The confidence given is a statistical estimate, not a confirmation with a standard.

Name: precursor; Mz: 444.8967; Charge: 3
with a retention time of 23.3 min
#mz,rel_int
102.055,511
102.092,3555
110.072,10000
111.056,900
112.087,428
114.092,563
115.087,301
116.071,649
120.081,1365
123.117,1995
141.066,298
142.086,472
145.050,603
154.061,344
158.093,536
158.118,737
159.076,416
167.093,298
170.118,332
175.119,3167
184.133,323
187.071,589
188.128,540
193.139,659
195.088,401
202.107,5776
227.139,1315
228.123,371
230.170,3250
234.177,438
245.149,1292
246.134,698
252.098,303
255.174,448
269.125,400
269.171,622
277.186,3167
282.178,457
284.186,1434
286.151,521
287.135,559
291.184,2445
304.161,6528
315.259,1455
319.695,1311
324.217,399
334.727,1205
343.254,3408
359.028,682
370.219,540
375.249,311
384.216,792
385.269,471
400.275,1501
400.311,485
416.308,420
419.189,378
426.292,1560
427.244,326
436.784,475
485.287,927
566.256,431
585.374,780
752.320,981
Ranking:
  [+229.1629]-ITHGQ[+0.9840]FDER: 99%
Mods: a TMT 6/10/11-plex tag on the N-terminus and deamidation on Q5; Molecular formula: C55[13C]4H90N15[15N]O19; Calculated monoisotopic mass: 1331.6673 Da; Cleavages seen: 7 of 8; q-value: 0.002; From protein: Creatine kinase S-type, mitochondrial (Ckmt2, Q6P8J7); Taxon: Mus musculus; Observed mass: 1331.668 Da
Peak assignments: {"175.119": "y1", "304.161": "y2", "419.189": "y3", "566.256": "y4", "752.320": "y6", "343.254": "b1", "291.184": "b3++", "319.695": "b4++", "384.216": "b5++", "158.093": "y1-NH3", "286.151": "y2-H2O", "287.135": "y2-NH3", "426.292": "b2-H2O", "282.178": "b3-H2O++", "315.259": "a1", "416.308": "a2", "159.076": "int GQ[+0.9840]-CO", "167.093": "int HG-CO", "187.071": "int GQ[+0.9840]", "195.088": "int HG", "102.055": "immonium E", "110.072": "immonium H", "112.087": "immonium R-NH3", "120.081": "immonium F", "230.170": "cleaved tag"}

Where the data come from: The sample material stems from Mus musculus. Recorded for this sample: strain: C57BL/6 background; material: tibialis anterior muscle; health: mixed: healthy and Duchenne muscular dystrophy models; multiplexed genotypes: wild type, mdx, mdx52 (3 mice each); fraction: IEF fraction 64. Proteins were subjected to digestion with trypsin. Peptides were fragmented with HCD and the spectra were recorded on Q Exactive.